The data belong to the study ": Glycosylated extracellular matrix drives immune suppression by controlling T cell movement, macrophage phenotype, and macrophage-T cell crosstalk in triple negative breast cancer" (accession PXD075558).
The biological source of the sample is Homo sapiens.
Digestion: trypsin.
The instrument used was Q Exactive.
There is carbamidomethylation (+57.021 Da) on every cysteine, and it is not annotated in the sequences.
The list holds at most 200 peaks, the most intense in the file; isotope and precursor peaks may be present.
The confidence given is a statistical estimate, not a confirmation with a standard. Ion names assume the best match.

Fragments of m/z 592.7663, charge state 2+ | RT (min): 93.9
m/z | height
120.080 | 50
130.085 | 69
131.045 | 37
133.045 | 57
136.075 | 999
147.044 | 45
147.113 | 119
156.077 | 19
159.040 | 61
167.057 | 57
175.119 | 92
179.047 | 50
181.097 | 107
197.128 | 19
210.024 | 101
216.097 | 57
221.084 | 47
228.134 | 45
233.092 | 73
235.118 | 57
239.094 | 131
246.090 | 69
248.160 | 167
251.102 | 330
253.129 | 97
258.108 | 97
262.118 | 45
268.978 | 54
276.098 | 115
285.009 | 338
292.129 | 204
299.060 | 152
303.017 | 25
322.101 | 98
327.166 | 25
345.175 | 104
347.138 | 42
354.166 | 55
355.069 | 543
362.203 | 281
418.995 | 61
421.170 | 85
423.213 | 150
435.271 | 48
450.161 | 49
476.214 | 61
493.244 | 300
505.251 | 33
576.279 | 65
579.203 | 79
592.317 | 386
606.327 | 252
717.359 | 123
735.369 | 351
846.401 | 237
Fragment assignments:
ion	m/z
y1	147.113
y2	248.160
y3	362.203
y4	493.244
y5	606.327
y6	735.369
b1	159.040
b2	322.101
b3	450.161
b4	579.203
y1-NH3	130.085
y3-NH3	345.175
y4-NH3	476.214
y6-H2O	717.359
y7-NH3	846.401
y7-H2O++	423.213
a1	131.045
int(NT)	216.097
int(MN)	246.090
int(QE)	258.108
int(YQ)	292.129
int(MNT)	347.138
int(YQE)	421.170
Y immonium	136.075
Sequence: [Carbamyl]-DYQELMNTK (90%)
Formula: C49H77N13O19S
Monoisotopic mass: 1183.5179 Da
Explained intensity: 55%
Bonds covered: 8 of 8
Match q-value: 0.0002
Protein match: Keratin, type II cytoskeletal 1 (KRT1, P04264)
Residues: 464-472
Neutral mass: 1183.518 Da
Order not fixed by the main ion series: none